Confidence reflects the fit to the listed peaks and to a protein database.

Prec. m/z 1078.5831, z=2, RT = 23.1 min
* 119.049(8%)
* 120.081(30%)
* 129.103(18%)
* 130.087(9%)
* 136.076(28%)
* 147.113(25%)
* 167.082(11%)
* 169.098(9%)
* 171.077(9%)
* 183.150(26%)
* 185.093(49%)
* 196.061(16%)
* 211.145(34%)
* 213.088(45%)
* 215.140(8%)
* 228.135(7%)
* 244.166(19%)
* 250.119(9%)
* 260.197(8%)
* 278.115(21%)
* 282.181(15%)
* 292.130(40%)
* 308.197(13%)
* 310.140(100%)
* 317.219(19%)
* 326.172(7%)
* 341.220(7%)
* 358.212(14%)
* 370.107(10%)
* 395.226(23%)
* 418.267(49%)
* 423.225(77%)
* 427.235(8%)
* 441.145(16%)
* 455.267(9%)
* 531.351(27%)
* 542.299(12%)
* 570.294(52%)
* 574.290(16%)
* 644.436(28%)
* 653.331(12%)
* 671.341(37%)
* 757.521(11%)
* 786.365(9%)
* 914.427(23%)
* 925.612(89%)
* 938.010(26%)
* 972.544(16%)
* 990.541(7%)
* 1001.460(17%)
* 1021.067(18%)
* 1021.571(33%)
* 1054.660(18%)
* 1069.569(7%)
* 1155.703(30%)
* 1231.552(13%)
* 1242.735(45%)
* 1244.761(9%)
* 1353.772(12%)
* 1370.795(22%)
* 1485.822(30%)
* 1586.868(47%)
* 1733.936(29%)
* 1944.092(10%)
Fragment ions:
* 310.140 = b3
* 925.612 = y9
* 423.225 = b4
* 570.294 = b5
* 185.093 = a2
* 418.267 = y4
* 1586.868 = y15
* 1242.735 = y12
* 213.088 = b2
* 292.130 = b3-H2O
* 671.341 = b6
* 211.145 = int. PL
* 1021.571 = y19^2 iso1
* 1155.703 = y11
* 1485.822 = y14
* 120.081 = imm(F)
* 1733.936 = y16
* 644.436 = y6
* 531.351 = y5
* 183.150 = int. PL-CO
* 147.113 = y1
* 914.427 = b8
* 1370.795 = y13
* 317.219 = y3
* 1021.067 = y19^2
* 1054.660 = y10
* 129.103 = y1-H2O
* 1001.460 = b9
* 972.544 = y18^2
* 574.290 = int. PLFTD
* 282.181 = int. PAL
* 358.212 = int. PLF
* 1231.552 = b11
* 308.197 = int. PPL
* 653.331 = b6-H2O
* 1353.772 = y13-NH3
* 542.299 = a5
* 757.521 = y7
* 455.267 = int. PPLF
* 169.098 = int. PA
* 786.365 = b7
* 130.087 = y1-NH3
* 260.197 = y2
* 215.140 = int. IT
* 1069.569 = precursor-H2O^2
Assignment: DPPLFTDQSTEPALLITGIK
Reliability: 99%
Next best: none
Mods: none
Chemical formula: C98H158N22O32
Mass error: +4.8 ppm
Bonds covered: 18 of 19
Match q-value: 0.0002
Organism: Plasmodium falciparum
Order not shown by the fragments: P12-A13

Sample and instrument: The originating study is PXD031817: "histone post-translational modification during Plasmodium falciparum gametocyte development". The biological source of the sample is Plasmodium falciparum 3D7. Recorded for this sample: strain: 3D7; material: gametocytes; extract: acid-extracted histones, in-gel digest. Digestion of the proteins employed trypsin. Recorded on Q Exactive Plus.